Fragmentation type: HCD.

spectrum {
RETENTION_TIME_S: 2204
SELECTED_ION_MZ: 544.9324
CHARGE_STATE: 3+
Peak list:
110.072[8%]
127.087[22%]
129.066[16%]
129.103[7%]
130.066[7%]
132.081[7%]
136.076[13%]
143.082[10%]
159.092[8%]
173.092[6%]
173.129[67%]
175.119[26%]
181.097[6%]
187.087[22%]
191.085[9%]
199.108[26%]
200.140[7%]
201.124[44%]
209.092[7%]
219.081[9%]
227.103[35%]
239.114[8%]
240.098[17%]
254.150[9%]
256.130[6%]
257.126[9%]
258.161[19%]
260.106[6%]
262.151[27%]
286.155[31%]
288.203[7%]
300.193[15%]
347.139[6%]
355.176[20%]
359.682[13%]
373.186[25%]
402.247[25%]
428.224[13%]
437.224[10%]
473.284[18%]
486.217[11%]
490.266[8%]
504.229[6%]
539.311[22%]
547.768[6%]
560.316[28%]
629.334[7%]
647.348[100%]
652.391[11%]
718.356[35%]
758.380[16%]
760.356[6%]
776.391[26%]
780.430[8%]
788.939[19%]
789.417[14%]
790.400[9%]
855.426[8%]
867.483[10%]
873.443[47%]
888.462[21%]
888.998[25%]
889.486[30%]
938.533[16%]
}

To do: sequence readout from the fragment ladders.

Converting the precursor at m/z 544.9324 (3+) to neutral mass gives 1631.775 Da.

y-ion ladder, read starting at the C-terminus, from H2O plus a proton (19.018):
y1 175.119: +156.101 = R
y2 288.203: +113.084 = L/I
y3 402.247: +114.044 = N
y4 473.284: +71.037 = A
y5 560.316: +87.032 = S
y6 647.348: +87.032 = S
y7 776.391: +129.043 = E
y8 873.443: +97.052 = P
Intact peptide (MH+) less the final y ion: 759.34 = residues not identified by this step

b ladder from the N-terminus, baseline proton = 1.007:
b2 286.155: +285.148 = tentatively E + R, or V + W, order unknown
b3 373.186: +87.031 = S
b4 504.229: +131.043 = M

Given the precursor mass, the b ion at 504.229 and the y ion at 873.443 break bonds that are 256.12 apart: possibly Q + Q

Putting the steps together: [285.148]SM[256.12]PESSANLR. This is not a full sequence. I and L are not distinguished.

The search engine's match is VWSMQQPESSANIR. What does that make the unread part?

VW accounts for the 285.148 gap (calc. 285.148).
QQ accounts for the 256.12 gap (calc. 256.117).
Whole peptide: calculated 1631.773 Da, measured 1631.775.

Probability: 0.99
Peaks accounted for:
159.092,W immonium
175.119,y1
191.085,int SM-CO
199.108,int PE-CO
209.092,int PE-H2O
219.081,int SM
227.103,int PE
257.126,int QQ
258.161,a2
260.106,int MQ
286.155,b2
288.203,y2
347.139,int SMQ
355.176,b3-H2O
373.186,b3
402.247,y3
428.224,y8-H2O++
437.224,y8++
473.284,y4
486.217,b4-H2O
504.229,b4
560.316,y5
629.334,y6-H2O
647.348,y6
758.380,y7-H2O
776.391,y7
855.426,y8-H2O
873.443,y8